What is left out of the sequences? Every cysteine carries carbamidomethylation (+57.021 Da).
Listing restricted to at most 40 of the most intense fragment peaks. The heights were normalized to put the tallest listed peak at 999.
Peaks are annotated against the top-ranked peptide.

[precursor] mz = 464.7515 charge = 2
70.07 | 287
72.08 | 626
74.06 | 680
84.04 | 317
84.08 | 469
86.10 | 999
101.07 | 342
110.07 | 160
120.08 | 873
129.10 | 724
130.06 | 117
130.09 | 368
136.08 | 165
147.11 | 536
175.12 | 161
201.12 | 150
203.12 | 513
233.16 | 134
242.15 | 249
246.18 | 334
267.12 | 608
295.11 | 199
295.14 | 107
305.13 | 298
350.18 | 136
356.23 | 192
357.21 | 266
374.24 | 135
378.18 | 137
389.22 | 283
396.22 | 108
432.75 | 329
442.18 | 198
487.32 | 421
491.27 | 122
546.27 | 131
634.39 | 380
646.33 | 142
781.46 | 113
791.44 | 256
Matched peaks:
72.08,immonium V
84.04,immonium Q-17
84.08,immonium K-17
86.10,immonium L/I
101.07,immonium Q
120.08,immonium F
129.10,y1-18
130.09,y1-17
147.11,y1
242.15,internal LQ
246.18,y2
267.12,a2
295.11,b2
295.14,internal FF
356.23,y3-18
357.21,y3-17
374.24,y3
378.18,b3-64
389.22,internal FLQ
432.75,precursor-64(2+)
442.18,b3
487.32,y4
491.27,b4-64
634.39,y5
781.46,y6
Ranking:
  M(ox)FFLQVK 0.99
Modifications: oxidation on M1; Theoretical neutral mass: 927.4888 Da; Intensity explained: 73%; Bond coverage: 6 of 6; Taxon: Mytilus edulis

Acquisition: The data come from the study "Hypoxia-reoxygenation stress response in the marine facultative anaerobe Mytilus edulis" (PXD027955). The sample was obtained from Mytilus edulis. Sample conditions: material: digestive gland mitochondria; extract: phosphoprotein enrichment; treatment: hypoxia-reoxygenation (10 min anoxia, 15 min reoxygenation). The sample was digested using trypsin. The mass spectrometer was Q Exactive.